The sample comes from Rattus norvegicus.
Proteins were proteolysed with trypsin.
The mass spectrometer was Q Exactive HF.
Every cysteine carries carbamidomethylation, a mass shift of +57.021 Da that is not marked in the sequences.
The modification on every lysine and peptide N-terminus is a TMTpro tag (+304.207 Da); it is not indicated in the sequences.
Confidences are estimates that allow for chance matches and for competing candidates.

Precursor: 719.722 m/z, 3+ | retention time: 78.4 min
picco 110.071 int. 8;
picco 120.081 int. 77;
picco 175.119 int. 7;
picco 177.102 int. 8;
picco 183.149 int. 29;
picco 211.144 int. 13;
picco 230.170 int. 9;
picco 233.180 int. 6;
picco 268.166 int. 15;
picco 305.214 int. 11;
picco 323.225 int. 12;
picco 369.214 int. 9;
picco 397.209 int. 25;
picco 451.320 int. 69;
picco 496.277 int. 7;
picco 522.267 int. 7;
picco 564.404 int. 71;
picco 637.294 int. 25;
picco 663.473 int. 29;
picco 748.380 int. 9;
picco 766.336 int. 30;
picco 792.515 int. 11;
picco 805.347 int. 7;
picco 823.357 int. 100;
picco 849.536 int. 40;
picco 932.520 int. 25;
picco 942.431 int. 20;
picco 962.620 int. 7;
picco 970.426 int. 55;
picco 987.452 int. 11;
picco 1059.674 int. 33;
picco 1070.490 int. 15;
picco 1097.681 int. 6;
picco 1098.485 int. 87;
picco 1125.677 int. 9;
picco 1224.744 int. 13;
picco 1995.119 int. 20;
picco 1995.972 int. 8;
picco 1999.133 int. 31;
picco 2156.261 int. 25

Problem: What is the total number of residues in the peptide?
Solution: 14 amino acid residues.

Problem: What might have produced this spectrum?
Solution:
1. GCDEGFQPLGEVIK: 0.99

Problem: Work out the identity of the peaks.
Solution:
451.320 → y1
564.404 → y2
663.473 → y3
792.515 → y4
849.536 → y5
962.620 → y6
1059.674 → y7
522.267 → b2
637.294 → b3
766.336 → b4
823.357 → b5
970.426 → b6
1098.485 → b7
805.347 → b5-H2O
942.431 → a6
1070.490 → a7
183.149 → int. PL-CO
211.144 → int. PL
268.166 → int. PLG
397.209 → int. PLGE
496.277 → int. PLGEV
120.081 → imm F
305.214 → cleaved tag